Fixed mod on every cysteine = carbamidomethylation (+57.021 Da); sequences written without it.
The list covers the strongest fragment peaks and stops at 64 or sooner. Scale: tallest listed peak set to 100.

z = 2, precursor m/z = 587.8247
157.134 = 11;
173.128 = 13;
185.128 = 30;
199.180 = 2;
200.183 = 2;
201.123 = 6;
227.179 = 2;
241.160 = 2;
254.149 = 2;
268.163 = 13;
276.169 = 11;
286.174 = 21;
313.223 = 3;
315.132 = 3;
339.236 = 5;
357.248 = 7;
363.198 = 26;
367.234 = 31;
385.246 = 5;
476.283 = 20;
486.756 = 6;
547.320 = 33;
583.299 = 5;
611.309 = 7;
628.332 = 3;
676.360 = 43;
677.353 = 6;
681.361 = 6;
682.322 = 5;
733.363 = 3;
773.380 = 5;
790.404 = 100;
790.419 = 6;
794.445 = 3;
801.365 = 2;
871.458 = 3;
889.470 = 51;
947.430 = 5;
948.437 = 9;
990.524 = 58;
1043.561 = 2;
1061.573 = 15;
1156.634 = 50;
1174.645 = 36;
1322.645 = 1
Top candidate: LATVNEALSTR - near certain, 99%
Modifications: none
Calculated mass: 1173.6354 Da
Matched intensity: 84%
Bond coverage: 9 of 10
Order not fixed by the main ion series: T10-R11
Assignments:
m/z 157.13: a2
m/z 173.13: TV-CO internal
m/z 185.13: b2
m/z 201.12: TV internal
m/z 268.16: b3-H2O
m/z 276.17: y2
m/z 286.17: b3
m/z 315.13: NEA internal
m/z 357.25: a4
m/z 363.20: y3
m/z 367.23: b4-H2O
m/z 385.25: b4
m/z 476.28: y4
m/z 486.76: y9-H2O(2+)
m/z 547.32: y5
m/z 611.31: b6-NH3
m/z 628.33: b6
m/z 676.36: y6
m/z 681.36: b7-H2O
m/z 773.38: y7-NH3
m/z 790.40: y7
m/z 794.45: b8-H2O
m/z 871.46: y8-H2O
m/z 889.47: y8
m/z 990.52: y9
m/z 1043.56: y10-H2O
m/z 1061.57: y10
m/z 1174.65: prec

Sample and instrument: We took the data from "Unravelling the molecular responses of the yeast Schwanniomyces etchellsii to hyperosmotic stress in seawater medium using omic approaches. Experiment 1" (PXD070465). Recorded for this sample: organism: Schwanniomyces etchellsii; strain: CECT 11406; material: yeast cells. Protein digestion was performed with trypsin. The spectra were recorded on TripleTOF 6600+.